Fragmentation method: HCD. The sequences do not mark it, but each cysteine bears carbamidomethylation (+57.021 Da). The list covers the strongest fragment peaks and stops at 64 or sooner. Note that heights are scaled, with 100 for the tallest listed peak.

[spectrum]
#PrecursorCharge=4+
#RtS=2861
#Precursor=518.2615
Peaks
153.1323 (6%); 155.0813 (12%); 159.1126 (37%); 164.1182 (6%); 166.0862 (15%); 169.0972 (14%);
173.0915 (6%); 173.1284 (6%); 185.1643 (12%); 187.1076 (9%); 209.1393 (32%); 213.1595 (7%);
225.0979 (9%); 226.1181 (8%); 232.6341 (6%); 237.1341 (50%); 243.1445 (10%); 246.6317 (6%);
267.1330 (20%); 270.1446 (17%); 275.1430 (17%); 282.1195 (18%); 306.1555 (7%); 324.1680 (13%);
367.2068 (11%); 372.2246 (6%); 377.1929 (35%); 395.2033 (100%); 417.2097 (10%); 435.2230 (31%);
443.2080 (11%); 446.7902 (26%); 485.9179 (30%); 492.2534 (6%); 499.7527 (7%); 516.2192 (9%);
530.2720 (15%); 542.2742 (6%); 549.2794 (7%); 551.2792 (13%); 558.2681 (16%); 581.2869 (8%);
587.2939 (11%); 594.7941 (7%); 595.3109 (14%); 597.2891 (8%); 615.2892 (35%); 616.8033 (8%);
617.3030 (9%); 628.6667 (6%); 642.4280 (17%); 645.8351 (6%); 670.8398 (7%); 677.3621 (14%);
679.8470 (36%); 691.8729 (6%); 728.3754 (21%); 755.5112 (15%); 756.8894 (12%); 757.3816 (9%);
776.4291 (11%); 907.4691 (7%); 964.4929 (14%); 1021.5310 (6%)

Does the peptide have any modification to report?
None to report.

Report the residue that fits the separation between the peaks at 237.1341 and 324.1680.
The spacing of 87.0339 matches serine (S), whose residue mass is 87.0320.

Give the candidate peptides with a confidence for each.
- HVSAYGPGLSHGMVNKPATF (99%)

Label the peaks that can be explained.
internal GP (155.0813); internal VS-CO (159.1126); y1+ (166.0862); internal PA (169.0972); internal AT (173.0915); internal VS (187.1076); a2+ (209.1393); internal SH (225.0979); b2+ (237.1341); internal NK (243.1445); y2+ (267.1330); internal PAT (270.1446); internal SHG (282.1195); b3-H2O+ (306.1555); b3+ (324.1680); a4+ (367.2068); b4-H2O+ (377.1929); b4+ (395.2033); y4-H2O+ (417.2097); y4+ (435.2230); y14+++ (485.9179); internal PGLSH (492.2534); a5+ (530.2720); y10-H2O++ (542.2742); internal PGLSHG (549.2794); y10++ (551.2792); b5+ (558.2681); a6+ (587.2939); y11++ (594.7941); b6+ (615.2892); y13-H2O++ (670.8398); y6+ (677.3621); y13++ (679.8470); y14++ (728.3754); y15++ (756.8894); y7+ (776.4291); y8+ (907.4691); y9+ (964.4929)